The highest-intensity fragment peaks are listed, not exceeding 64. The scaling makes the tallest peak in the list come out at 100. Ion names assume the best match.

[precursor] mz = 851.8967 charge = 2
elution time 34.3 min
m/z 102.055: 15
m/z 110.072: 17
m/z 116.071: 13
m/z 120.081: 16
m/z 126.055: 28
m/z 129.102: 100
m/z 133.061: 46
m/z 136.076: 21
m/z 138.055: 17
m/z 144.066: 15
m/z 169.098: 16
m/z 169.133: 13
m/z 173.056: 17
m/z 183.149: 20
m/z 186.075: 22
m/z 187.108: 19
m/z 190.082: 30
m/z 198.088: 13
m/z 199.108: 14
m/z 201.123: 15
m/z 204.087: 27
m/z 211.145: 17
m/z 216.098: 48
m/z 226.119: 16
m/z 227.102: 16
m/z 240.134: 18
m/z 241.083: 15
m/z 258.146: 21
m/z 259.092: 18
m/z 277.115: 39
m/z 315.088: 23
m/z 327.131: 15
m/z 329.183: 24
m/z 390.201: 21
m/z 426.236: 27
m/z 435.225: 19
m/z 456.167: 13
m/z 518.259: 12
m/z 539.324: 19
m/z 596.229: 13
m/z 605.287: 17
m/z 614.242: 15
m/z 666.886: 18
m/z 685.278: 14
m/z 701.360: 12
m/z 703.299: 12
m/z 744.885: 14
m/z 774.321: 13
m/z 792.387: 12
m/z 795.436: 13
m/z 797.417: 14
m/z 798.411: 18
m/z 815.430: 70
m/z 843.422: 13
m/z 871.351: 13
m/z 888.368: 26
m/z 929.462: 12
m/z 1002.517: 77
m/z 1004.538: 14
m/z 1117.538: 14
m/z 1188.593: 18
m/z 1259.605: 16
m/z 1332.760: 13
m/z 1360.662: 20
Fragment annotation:
133.06  y1
190.08  y2
277.12  y3
390.20  y4
518.26  y5
605.29  y6
815.43  y8
929.46  y9
259.09  b2
703.30  b7
774.32  b8
888.37  b9
173.06  y2-NH3
797.42  y8-H2O
798.41  y8-NH3
241.08  b2-H2O
456.17  b4-H2O
614.24  b6-H2O
685.28  b7-H2O
871.35  b9-NH3
102.06  a1
240.13  int. LSG-H2O
258.15  int. LSG
329.18  int. LSQ
426.24  int. PLSQ
Rank 1: EESQSAAANPLSQLSGN
Match confidence: near certain, 99%
Modifications: none | Formula: C68H111N21O30 | Error: -1.0 ppm | Intensity explained: 40% | Bonds covered: 10 of 16

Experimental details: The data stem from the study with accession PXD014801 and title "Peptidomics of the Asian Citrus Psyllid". Species of origin: Diaphorina citri. No protease was used to prepare these peptides. Acquisition instrument: Orbitrap Fusion Lumos.